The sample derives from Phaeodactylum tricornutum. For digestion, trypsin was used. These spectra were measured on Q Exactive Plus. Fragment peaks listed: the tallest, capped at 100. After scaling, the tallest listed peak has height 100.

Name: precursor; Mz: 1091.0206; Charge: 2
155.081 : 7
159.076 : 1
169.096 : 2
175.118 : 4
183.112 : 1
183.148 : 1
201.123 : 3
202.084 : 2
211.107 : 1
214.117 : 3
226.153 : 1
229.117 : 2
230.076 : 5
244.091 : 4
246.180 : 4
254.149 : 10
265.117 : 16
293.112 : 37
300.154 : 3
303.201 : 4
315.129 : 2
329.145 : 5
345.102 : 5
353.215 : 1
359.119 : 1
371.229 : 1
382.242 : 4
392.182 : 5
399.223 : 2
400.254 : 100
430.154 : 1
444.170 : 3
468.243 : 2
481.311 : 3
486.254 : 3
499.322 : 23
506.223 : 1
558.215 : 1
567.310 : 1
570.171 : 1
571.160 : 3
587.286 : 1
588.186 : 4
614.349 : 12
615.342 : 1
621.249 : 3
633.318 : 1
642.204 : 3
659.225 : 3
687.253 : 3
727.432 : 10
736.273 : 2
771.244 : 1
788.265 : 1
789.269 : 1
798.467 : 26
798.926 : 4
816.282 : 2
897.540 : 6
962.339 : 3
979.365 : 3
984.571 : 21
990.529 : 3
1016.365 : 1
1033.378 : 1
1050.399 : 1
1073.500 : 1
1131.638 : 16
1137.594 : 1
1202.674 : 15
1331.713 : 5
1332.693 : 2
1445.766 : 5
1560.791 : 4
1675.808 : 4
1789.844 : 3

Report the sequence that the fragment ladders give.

In neutral form, the 2+ precursor at m/z 1091.0206 has a mass of 2180.027 Da.

Starting from water plus a proton (19.018), the y series reads from the C-terminus:
y2 246.180: +227.162 = perhaps K + V (order unknown)
y3 303.201: +57.021 = G
y4 400.254: +97.053 = P
y5 499.322: +99.068 = V
y6 614.349: +115.027 = D
y7 727.432: +113.083 = L/I
y8 798.467: +71.035 = A
y9 897.540: +99.073 = V
y10 984.571: +87.031 = S
y11 1131.638: +147.067 = F
y12 1202.674: +71.036 = A
y13 1331.713: +129.039 = E
y14 1445.766: +114.053 = N
y15 1560.791: +115.025 = D
y16 1675.808: +115.017 = D
y17 1789.844: +114.036 = N
From the last y ion to the whole peptide (MH+): 391.19 = an unread stretch

b series read N-terminus first; origin at a proton (1.007):
b2 293.112: +292.105 = perhaps E + Y (order unknown)
b3 392.182: +99.070 = V
b4 506.223: +114.041 = N
b5 621.249: +115.026 = D
b6 736.273: +115.024 = D
b8 979.365: +243.092 = perhaps D + Q, or E + N, or G + W (order unknown)
b9 1050.399: +71.034 = A

Together the steps give [292.105]VNDDNEAFSVALDVPG[227.162], with each open stretch written as its mass. Read L as L or I.

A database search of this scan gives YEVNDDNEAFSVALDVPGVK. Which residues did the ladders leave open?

YE accounts for the 292.105 gap (calc. 292.106).
VK accounts for the 227.162 gap (calc. 227.163).
Whole peptide: calculated 2180.027 Da, measured 2180.027.

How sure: high
Ion assignments:
ion	m/z
internal PG	155.081
internal EV-CO	201.123
internal EV-H2O	211.107
internal VN	214.117
internal EV	229.117
internal ND	230.076
internal NE	244.091
y2	246.180
internal VPG	254.149
a2	265.117
b2	293.112
internal ALD	300.154
y3	303.201
internal NEA	315.129
internal VND	329.145
internal NDD	345.102
internal VPGV	353.215
internal DNE	359.119
internal SVAL	371.229
y4-H2O	382.242
b3	392.182
internal VALD	399.223
y4	400.254
internal DNEA	430.154
internal VNDD	444.170
y5	499.322
b4	506.223
y6	614.349
b5	621.249
y7	727.432
b6	736.273
y8	798.467
y9	897.540
b8-NH3	962.339
b8	979.365
y10	984.571
b9-NH3	1033.378
b9	1050.399
y11	1131.638
y12	1202.674
y13	1331.713
y14	1445.766
y15	1560.791
y16	1675.808
y17	1789.844